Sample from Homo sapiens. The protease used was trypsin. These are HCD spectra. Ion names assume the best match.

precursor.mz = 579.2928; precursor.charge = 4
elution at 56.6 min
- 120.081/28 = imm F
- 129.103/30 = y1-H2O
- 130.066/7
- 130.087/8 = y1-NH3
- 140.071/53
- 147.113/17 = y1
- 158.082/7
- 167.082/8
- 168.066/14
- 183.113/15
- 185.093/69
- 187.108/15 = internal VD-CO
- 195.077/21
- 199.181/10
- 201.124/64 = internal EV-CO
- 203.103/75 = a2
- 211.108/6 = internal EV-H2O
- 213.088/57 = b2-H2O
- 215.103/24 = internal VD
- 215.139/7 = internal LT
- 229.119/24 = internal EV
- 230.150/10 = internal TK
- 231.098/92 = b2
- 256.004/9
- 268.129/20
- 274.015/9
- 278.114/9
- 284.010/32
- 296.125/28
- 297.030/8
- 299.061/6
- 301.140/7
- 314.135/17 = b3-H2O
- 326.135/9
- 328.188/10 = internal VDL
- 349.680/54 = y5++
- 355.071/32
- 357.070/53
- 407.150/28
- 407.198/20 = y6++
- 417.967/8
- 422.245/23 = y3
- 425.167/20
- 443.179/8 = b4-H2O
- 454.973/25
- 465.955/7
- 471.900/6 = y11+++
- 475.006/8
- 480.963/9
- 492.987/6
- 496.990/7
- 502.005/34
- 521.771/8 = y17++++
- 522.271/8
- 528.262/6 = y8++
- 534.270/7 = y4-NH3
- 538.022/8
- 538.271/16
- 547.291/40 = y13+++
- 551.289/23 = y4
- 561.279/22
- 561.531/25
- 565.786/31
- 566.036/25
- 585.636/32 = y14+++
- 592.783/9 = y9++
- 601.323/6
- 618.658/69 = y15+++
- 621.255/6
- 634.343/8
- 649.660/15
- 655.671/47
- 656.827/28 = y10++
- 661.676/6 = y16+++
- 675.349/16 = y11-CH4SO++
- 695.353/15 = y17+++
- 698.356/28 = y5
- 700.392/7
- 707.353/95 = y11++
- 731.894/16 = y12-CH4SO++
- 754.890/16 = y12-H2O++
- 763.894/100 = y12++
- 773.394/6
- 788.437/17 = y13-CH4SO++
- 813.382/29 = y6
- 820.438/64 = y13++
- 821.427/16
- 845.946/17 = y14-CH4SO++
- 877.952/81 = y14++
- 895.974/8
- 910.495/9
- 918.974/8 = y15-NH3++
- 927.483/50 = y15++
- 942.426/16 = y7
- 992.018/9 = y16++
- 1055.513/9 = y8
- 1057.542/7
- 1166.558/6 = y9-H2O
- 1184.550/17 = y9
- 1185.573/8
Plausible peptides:
* ETTEVDLLTKELEDFEM(ox)KK (prob. 99%)
Calculated monoisotopic mass: 2313.1298 Da
Precursor mass error: +5.3 ppm
Matched intensity: 63%
Backbone bonds with an ion: 16 of 18
Protein: ATP-binding cassette sub-family F member 2 (ABCF2, Q9UG63)
Position in protein: 49-67
Protein's organism: Homo sapiens